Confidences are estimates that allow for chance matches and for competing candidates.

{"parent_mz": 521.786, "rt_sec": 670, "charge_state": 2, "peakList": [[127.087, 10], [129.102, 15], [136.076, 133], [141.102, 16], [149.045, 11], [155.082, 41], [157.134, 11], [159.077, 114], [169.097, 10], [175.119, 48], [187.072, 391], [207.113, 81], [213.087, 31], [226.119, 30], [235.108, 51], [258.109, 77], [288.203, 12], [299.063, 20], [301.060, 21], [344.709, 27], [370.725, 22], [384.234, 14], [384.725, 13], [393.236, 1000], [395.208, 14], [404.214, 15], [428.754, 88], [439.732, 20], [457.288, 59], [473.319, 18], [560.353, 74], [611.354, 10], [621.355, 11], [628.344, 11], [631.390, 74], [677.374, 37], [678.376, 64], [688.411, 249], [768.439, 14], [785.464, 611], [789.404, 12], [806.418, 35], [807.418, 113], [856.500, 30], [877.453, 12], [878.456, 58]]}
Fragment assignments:
- PG-CO internal, 127.087
- AP-CO internal, 141.102
- PG internal, 155.082
- a2, 159.077
- AP internal, 169.097
- y1, 175.119
- b2, 187.072
- APG internal, 226.119
- b3, 258.109
- y2, 288.203
- y6^2, 344.709
- y7-H2O^2, 384.234
- y7-NH3^2, 384.725
- y7^2, 393.236
- y8^2, 428.754
- y3, 473.319
- y4, 560.353
- PGASK(+57.02)L internal, 611.354
- y5, 631.390
- y6, 688.411
- y7-NH3, 768.439
- y7, 785.464
- y8, 856.500
Best hit: DAAPGASK(+57.02)LR
Confidence in the match: 0.90
PTMs: carbamidomethylation on K8
Elemental formula: C43H75N15O15
Matched intensity: 78%
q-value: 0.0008
Protein: Cyclic GMP-AMP synthase (CGAS, Q8N884)
Residues: 157-166
Organism: Homo sapiens

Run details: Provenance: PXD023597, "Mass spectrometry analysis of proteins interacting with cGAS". Source species: Homo sapiens. The study looks for proteins that associate with the DNA sensor cGAS. HEK293A cells expressing SFB-tagged cGAS or an empty vector, infected with HSV-1 or mock-infected, were used for S-protein pull-down followed by mass spectrometry. PCBP2 was then followed up as a negative regulator of cGAS activity. Experimental condition: strain: HEK293A; material: cell lysate immunoprecipitate; extract: S-protein agarose pull-down, SDS-PAGE gel slices, trypsin digest. Digestion: trypsin. The peptide ions were fragmented by HCD; the mass spectrometer was LTQ Orbitrap Elite.